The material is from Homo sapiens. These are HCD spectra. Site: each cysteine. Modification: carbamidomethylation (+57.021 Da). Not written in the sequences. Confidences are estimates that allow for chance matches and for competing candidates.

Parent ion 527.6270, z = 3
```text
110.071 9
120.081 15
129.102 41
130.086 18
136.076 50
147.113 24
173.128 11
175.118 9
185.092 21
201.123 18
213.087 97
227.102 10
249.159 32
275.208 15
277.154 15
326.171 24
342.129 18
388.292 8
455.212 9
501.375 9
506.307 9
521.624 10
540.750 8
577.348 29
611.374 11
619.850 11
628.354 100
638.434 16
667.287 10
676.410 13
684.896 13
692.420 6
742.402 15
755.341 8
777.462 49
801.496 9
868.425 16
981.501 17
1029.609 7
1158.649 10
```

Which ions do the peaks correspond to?
147.113 is y1 +K, 275.208 is y2 +K, 388.292 is y3 +I, 501.375 is y4 +L, 638.434 is y5 +H, 801.496 is y6 +Y, 1029.609 is y8 +DL, 1158.649 is y9 +E, 628.354 is y10++ +P, 684.896 is y11++ +L, 213.087 is b2 +PD, 326.171 is b3 +L, 667.287 is b6 +PED, 540.750 is b9++ +LYH, 129.102 is y1-H2O, 130.086 is y1-NH3, 506.307 is y8-H2O++, 185.092 is a2, 521.624 is parent-H2O+++, 227.102 is internal-PE, 249.159 is internal-LY-CO, 277.154 is internal-LY, 342.129 is internal-PED, 455.212 is internal-DLPE, 110.071 is immonium H, 136.076 is immonium Y

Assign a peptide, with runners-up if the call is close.
PDLPEDLYHLIKK 99%

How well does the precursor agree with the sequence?
By calculation the m/z is 527.6276, which means an error of -1.2 ppm.

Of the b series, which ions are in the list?
b2, b3, b6 and b9.